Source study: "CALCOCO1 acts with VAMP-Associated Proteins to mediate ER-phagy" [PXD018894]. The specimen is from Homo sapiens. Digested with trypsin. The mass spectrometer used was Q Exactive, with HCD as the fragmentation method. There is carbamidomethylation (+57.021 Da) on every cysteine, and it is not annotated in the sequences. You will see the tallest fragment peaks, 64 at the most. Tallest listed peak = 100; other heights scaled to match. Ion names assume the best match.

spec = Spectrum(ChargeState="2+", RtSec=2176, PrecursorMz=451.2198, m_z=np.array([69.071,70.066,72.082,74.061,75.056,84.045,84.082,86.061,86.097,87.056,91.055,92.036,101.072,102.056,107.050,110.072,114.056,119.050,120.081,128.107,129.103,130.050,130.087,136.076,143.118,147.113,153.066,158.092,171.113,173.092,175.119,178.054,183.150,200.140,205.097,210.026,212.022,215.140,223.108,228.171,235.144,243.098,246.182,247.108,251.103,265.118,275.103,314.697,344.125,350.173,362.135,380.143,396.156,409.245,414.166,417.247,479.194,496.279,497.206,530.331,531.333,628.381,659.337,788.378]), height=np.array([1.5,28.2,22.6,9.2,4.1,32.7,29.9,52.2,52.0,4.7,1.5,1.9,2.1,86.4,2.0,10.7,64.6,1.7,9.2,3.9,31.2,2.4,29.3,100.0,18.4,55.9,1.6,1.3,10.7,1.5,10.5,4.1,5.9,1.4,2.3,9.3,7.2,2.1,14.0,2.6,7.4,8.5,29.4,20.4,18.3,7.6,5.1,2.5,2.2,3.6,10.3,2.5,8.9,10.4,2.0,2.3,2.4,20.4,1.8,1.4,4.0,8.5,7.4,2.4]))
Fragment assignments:
147.113  y1 +K
246.182  y2 +V
409.245  y3 +Y
496.279  y4 +S
659.337  y5 +Y
788.378  y6 +E
114.056  b1 +[Acetyl]-A
243.098  b2 +E
129.103  y1-H2O
130.087  y1-NH3
228.171  y2-H2O
86.061  a1
223.108  int(YS-CO)
251.103  int(YS)
350.173  int(SYV)
362.135  int(EYS-H2O)
380.143  int(EYS)
396.156  int(YSY-H2O)
414.166  int(YSY)
72.082  immonium V
84.045  immonium E-H2O
84.082  immonium K-NH3
102.056  immonium E
136.076  immonium Y
ID: [Acetyl]-AEYSYVK 99%
Monoisotopic mass: 900.4229 Da | Mass error: +2.4 ppm | Matched intensity: 70% | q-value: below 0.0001 | Protein match: Protein FRG1 (FRG1, Q14331) | Residues: 2-8 | Organism: Homo sapiens | Neutral mass: 900.425 Da | Order not fixed by the main ion series: none